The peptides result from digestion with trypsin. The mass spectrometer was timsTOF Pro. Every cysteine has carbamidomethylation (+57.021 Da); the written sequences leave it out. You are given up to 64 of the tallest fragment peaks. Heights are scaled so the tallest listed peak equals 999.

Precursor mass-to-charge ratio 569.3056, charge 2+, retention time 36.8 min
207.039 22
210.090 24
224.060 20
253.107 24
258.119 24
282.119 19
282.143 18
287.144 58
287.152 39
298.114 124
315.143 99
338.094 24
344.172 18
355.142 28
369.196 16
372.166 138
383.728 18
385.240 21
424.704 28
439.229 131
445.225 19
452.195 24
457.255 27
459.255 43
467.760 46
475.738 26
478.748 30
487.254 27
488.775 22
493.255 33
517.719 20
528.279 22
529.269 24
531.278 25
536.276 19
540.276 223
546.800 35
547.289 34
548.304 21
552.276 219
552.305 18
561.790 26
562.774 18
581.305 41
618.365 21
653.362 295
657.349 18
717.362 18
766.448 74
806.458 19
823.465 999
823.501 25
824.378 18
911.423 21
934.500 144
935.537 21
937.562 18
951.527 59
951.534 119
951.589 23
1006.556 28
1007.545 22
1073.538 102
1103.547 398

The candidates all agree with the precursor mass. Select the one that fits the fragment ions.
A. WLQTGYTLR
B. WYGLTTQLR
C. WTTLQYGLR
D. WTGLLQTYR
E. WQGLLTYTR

Candidate E: WQGLLTYTR. Matching b and y ions: 3 for A, 2 for B, 1 for C, 2 for D and 9 for E.

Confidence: very strong, 99%
Assignments:
287.152 a2
298.114 b2-NH3
315.143 b2
344.172 a3
355.142 b3-NH3
372.166 b3
383.728 y6++
439.229 y3
467.760 y8-NH3++
540.276 y4
581.305 b5-NH3
653.362 y5
766.448 y6
823.465 y7
934.500 y8-NH3
951.527 y8